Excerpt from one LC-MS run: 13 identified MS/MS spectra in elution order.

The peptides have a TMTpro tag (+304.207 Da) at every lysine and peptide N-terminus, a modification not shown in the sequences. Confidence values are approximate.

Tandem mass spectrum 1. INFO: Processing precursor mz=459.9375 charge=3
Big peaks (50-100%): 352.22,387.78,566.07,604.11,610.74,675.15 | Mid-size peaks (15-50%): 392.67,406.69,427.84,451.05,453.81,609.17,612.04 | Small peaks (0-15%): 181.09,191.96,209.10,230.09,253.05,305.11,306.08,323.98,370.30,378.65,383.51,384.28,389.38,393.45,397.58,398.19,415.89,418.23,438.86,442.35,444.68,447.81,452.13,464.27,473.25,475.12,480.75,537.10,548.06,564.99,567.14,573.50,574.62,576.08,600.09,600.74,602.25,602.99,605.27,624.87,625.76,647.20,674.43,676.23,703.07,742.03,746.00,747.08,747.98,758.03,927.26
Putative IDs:
- IGEAHDK, 0.99
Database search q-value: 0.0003; Stretches of unproven order: none
Assignments: [(352.22, "y3++"), (387.78, "y4++"), (406.69, "b5++"), (418.23, "b1"), (451.05, "y1"), (453.81, "precursor-H2O+++"), (464.27, "b6++"), (475.12, "b2"), (480.75, "y6++"), (548.06, "y2-H2O"), (566.07, "y2"), (567.14, "y2 isotope"), (576.08, "a3"), (604.11, "b3"), (605.27, "b3 isotope"), (675.15, "b4"), (676.23, "b4 isotope"), (703.07, "y3"), (927.26, "b6")]

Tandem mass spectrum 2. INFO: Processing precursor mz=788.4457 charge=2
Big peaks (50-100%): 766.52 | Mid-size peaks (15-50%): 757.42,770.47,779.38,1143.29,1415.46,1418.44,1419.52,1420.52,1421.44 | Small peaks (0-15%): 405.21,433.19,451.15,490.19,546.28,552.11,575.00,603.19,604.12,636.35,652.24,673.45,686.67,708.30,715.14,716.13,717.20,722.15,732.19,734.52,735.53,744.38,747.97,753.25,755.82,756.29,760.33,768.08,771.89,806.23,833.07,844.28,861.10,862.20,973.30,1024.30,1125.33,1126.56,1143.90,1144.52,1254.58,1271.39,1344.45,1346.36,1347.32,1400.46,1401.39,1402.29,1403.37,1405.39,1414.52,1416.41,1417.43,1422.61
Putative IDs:
- QGIEEYTK, 0.99
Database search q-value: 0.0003; Stretches of unproven order: none
Assignments: [(405.21, "a1"), (433.19, "b1 or y1-H2O"), (451.15, "y1"), (490.19, "b2"), (552.11, "y2"), (603.19, "b3"), (604.12, "b3 isotope"), (715.14, "y3 or b4-NH3"), (732.19, "b4"), (779.38, "precursor-H2O++"), (844.28, "y4"), (861.10, "b5"), (862.20, "b5 isotope"), (973.30, "y5"), (1024.30, "b6"), (1125.33, "b7"), (1143.29, "y7")]

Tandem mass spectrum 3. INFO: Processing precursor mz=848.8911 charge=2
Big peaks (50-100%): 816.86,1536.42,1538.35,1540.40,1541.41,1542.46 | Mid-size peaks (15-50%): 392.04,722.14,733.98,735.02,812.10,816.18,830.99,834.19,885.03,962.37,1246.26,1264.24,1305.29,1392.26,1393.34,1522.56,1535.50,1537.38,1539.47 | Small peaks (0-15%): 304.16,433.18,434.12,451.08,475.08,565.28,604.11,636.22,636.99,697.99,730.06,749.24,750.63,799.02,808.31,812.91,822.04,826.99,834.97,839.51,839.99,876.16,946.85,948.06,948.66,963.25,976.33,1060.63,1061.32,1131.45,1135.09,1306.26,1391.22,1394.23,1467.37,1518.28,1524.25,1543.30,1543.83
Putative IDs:
- SGSWYSYEEER, 0.90
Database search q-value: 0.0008; Stretches of unproven order: G2-W4, S6-E8
Assignments: [(392.04, "b1"), (722.14, "b4"), (812.10, "y6"), (812.91, "y6 isotope"), (839.51, "precursor-H2O++"), (1246.26, "b8-H2O"), (1264.24, "b8"), (1305.29, "y10"), (1306.26, "y10 isotope"), (1393.34, "b9"), (1394.23, "b9 isotope"), (1522.56, "b10")]

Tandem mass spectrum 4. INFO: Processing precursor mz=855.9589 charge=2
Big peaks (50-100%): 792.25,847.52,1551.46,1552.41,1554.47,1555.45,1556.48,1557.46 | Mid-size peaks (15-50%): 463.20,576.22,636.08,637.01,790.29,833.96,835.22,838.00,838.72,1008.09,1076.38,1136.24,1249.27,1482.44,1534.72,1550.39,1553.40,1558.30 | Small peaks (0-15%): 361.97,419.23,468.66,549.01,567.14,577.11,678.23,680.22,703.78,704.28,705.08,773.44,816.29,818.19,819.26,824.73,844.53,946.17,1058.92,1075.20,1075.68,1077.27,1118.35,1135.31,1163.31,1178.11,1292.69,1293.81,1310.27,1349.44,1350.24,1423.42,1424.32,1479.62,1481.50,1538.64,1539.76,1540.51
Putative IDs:
- GTIQNQESFLNR, 0.90
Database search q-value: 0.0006; Stretches of unproven order: F9-R12
Assignments: [(361.97, "b1"), (463.20, "b2"), (549.01, "y4"), (576.22, "b3"), (577.11, "b3 isotope"), (636.08, "y5"), (704.28, "b4"), (790.29, "a5"), (818.19, "b5"), (946.17, "b6"), (1075.68, "b7"), (1118.35, "y9-NH3"), (1135.31, "y9"), (1292.69, "b9-NH3"), (1293.81, "b9-NH3 isotope"), (1349.44, "y11")]

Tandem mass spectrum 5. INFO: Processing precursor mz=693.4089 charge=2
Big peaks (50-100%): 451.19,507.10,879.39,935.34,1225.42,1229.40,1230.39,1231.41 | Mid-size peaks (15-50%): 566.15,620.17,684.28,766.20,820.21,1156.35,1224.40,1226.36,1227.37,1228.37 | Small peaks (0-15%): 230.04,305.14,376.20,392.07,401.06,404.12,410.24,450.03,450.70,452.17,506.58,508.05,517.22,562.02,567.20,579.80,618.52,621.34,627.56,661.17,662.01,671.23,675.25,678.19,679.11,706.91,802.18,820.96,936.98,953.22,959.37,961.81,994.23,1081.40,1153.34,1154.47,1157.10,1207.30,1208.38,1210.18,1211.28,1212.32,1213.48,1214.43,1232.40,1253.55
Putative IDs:
- SDISLDK, 0.99
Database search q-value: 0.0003; Stretches of unproven order: none
Assignments: [(392.07, "b1"), (451.19, "y1"), (452.17, "y1 isotope"), (507.10, "b2"), (508.05, "b2 isotope"), (566.15, "y2"), (567.20, "y2 isotope"), (620.17, "b3"), (621.34, "b3 isotope"), (661.17, "y3-H2O"), (662.01, "y3-H2O isotope"), (679.11, "y3"), (684.28, "precursor-H2O++"), (766.20, "y4"), (802.18, "b5-H2O"), (820.21, "b5"), (879.39, "y5"), (935.34, "b6"), (994.23, "y6")]

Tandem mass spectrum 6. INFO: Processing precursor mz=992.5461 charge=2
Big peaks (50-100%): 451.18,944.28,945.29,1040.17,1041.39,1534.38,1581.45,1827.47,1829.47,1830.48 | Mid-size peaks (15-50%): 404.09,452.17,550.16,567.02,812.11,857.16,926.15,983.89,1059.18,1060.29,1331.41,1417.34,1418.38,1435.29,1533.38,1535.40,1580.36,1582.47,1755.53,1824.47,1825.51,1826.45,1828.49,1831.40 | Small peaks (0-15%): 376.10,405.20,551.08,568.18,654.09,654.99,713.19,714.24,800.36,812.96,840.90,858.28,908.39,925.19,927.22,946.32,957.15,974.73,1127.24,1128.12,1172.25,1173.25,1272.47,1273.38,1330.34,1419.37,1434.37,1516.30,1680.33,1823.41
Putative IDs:
- VYSGTLDSGSYVK, 0.99
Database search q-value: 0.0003; Stretches of unproven order: none
Assignments: [(376.10, "a1"), (404.09, "b1"), (405.20, "b1 isotope"), (451.18, "y1"), (452.17, "y1 isotope"), (550.16, "y2"), (551.08, "y2 isotope"), (567.02, "b2"), (654.09, "b3"), (713.19, "y3"), (800.36, "y4"), (812.11, "b5"), (812.96, "b5 isotope"), (857.16, "y5"), (908.39, "b6-NH3"), (925.19, "b6"), (944.28, "y6"), (1040.17, "b7"), (1059.18, "y7"), (1127.24, "b8"), (1172.25, "y8"), (1273.38, "y9"), (1330.34, "y10"), (1417.34, "y11"), (1434.37, "b11"), (1533.38, "b12"), (1580.36, "y12")]

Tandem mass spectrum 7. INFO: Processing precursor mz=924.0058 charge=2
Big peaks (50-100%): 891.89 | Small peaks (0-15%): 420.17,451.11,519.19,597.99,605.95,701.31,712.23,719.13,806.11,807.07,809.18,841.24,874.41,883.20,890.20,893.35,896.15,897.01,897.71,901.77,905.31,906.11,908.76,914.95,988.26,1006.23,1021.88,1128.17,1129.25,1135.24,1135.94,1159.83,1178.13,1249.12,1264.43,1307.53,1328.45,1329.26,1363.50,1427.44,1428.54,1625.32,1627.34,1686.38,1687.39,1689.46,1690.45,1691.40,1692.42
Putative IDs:
- DVSISSLENM[Oxidation]K, 0.99
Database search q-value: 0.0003; Stretches of unproven order: S3-I4, N9-M10
Assignments: [(420.17, "b1"), (451.11, "y1"), (519.19, "b2"), (712.23, "y3"), (719.13, "b4"), (841.24, "y4"), (893.35, "b6"), (1128.17, "y7"), (1129.25, "y7 isotope"), (1328.45, "y9"), (1329.26, "y9 isotope"), (1427.44, "y10"), (1428.54, "y10 isotope")]

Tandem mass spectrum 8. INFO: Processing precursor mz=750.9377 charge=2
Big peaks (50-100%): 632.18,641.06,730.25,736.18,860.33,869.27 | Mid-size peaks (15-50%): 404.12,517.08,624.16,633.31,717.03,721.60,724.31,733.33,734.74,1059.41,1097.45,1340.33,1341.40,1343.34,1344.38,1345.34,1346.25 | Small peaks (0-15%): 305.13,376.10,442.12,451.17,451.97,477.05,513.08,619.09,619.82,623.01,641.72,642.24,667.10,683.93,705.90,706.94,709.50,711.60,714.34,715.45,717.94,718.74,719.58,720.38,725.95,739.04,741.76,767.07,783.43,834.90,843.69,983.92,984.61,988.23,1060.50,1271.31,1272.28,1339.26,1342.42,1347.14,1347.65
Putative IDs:
- VIDIDQAPIGR, 0.99
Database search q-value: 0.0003; Stretches of unproven order: I4-D5, P8-R11
Assignments: [(376.10, "a1"), (404.12, "b1"), (442.12, "y4"), (513.08, "y5"), (517.08, "b2"), (624.16, "y6-NH3"), (632.18, "b3"), (633.31, "b3 isotope"), (641.06, "y6"), (741.76, "precursor-H2O++"), (860.33, "b5"), (869.27, "y8"), (1059.41, "b7"), (1060.50, "b7 isotope"), (1097.45, "y10")]

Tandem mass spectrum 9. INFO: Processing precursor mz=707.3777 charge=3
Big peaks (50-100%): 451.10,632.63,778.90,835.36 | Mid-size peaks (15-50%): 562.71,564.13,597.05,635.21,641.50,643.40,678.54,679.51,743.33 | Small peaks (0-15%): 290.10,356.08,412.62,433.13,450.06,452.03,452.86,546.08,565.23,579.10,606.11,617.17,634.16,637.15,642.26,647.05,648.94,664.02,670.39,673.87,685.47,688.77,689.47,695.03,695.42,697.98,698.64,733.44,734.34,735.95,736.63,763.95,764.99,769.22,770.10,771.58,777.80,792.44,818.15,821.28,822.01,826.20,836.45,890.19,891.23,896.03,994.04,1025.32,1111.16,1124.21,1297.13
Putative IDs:
- QIGDEM[Oxidation]TNFEALK, 0.99
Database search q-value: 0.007; Stretches of unproven order: Q1-E5, M6-T7, N8-F9
Assignments: [(451.10, "y1"), (452.03, "y1 isotope"), (564.13, "y2 or y7++"), (635.21, "y3"), (637.15, "y8++"), (678.54, "b9++"), (743.33, "b10++"), (770.10, "b11-H2O++ or b11-NH3++"), (778.90, "b11++"), (835.36, "b12++"), (1025.32, "y6")]

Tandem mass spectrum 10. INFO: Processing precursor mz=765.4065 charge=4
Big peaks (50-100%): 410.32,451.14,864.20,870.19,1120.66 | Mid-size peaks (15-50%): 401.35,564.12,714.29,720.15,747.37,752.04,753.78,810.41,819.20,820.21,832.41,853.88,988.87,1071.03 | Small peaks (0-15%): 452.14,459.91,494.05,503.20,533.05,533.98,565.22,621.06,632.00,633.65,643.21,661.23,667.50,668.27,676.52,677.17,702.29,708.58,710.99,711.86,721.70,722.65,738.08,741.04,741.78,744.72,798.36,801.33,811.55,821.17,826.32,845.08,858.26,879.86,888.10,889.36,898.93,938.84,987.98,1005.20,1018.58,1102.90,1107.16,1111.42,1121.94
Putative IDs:
- EVQTGSVEENEISSTVM[Oxidation]VPGTLK, 0.99
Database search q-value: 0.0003; Stretches of unproven order: E1-V2, T4-V7, E8-E11, S14-M17, V18-T21
Assignments: [(410.32, "y5++ or b5++"), (451.14, "y1"), (452.14, "y1 isotope"), (533.05, "b2"), (564.12, "y2"), (565.22, "y2 isotope"), (643.21, "b3-H2O"), (661.23, "b3"), (720.15, "y11++"), (744.72, "b11-H2O++"), (753.78, "b11++"), (810.41, "b12++"), (819.20, "y5 or b5"), (853.88, "b13++"), (938.84, "b15-H2O++"), (1005.20, "b7"), (1071.03, "b17++"), (1111.42, "b18-H2O++ or y18-H2O++"), (1120.66, "y18++ or b18++")]

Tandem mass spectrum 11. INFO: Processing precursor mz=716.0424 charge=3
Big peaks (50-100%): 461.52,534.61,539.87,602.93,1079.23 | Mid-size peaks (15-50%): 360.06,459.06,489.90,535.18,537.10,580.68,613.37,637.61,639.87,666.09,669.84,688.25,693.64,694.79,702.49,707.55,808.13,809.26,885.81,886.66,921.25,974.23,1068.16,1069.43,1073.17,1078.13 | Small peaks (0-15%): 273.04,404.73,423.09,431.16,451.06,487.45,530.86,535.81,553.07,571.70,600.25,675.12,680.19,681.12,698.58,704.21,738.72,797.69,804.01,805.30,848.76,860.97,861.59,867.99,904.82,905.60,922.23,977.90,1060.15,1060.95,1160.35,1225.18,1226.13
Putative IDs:
- LYVQIM[Oxidation]PLEDANTYR, 0.90
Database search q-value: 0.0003; Stretches of unproven order: L1-V3, P7-L8, D10-T13, Y14-R15
Assignments: [(534.61, "b6++"), (539.87, "y9++"), (613.37, "y10++"), (639.87, "b8++"), (669.84, "y11++"), (680.19, "b3"), (681.12, "b3 isotope"), (704.21, "b9++"), (808.13, "b4"), (809.26, "b4 isotope"), (867.99, "y7"), (904.82, "b13++"), (921.25, "b5"), (922.23, "b5 isotope"), (1060.15, "y9-H2O"), (1068.16, "b6"), (1078.13, "y9"), (1225.18, "y10")]

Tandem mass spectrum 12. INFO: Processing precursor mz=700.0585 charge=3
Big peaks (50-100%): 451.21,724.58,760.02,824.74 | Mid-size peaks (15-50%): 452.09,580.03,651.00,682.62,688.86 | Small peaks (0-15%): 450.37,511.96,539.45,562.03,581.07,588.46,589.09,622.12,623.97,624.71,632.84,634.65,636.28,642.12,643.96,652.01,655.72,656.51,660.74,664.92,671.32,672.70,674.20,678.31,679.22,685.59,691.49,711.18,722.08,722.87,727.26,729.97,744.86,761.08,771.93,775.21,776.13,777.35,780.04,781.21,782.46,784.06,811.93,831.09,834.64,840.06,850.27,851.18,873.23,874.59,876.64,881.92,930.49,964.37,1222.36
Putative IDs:
- TIGGFPEAVAEAAEK, 0.90
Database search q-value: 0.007; Stretches of unproven order: T1-A8
Assignments: [(451.21, "y1"), (452.09, "y1 isotope"), (539.45, "b8++"), (580.03, "y2"), (581.07, "y2 isotope"), (589.09, "b9++"), (624.71, "b10++"), (688.86, "b11++"), (722.08, "y4"), (724.58, "b12++"), (760.02, "b13++"), (824.74, "b14++"), (851.18, "y5")]

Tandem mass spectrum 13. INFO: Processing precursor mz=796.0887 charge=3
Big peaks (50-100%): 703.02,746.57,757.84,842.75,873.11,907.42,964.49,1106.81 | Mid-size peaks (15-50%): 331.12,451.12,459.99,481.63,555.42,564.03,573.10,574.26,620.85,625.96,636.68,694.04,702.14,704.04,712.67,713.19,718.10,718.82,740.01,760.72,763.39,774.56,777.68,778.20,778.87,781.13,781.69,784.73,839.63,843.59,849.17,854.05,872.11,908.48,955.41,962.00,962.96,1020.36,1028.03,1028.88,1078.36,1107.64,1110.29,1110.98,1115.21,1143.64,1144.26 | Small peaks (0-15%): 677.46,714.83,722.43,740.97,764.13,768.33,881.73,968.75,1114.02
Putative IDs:
- NISTEIFYNQGIELEGVR, 0.90
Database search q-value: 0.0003; Species: Bacillus phage; Stretches of unproven order: N1-E5, F7-N9, G11-I12, G16-V17
Assignments: [(331.12, "y3"), (459.99, "y4"), (573.10, "y5"), (574.26, "y5 isotope"), (694.04, "b9++"), (702.14, "y6"), (713.19, "y12++"), (757.84, "b10++"), (842.75, "b12++"), (849.17, "b5"), (872.11, "y8"), (907.42, "b13++"), (964.49, "b14++"), (1028.88, "b15++"), (1106.81, "b17++")]

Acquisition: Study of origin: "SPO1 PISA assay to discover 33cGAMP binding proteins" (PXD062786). In terms of species, the sample is from Bacillus phage SPO1. The study asks which proteins in Bacillus phage SPO1-infected cell lysate bind the bacterial immune signal 3′3′-cGAMP, as part of discovering the anti-CBASS protein Acb4. Lysates were incubated with buffer, 3′3′-cGAMP or 3′3′-cGG, heated across a temperature gradient, and the soluble proteins were compared by TMT-multiplexed proteome integral solubility alteration (PISA) proteomics. Sample conditions: material: phage-infected cell lysate; extract: soluble protein after heat treatment (PISA); multiplexed conditions: buffer control, 3′3′-cGAMP 200 µM, 3′3′-cGG 200 µM; heat gradient 48–58 °C. Cleaved with trypsin. Note that the data were acquired on Orbitrap Eclipse with CID fragmentation. Expect fragment mass errors of up to 0.5 m/z.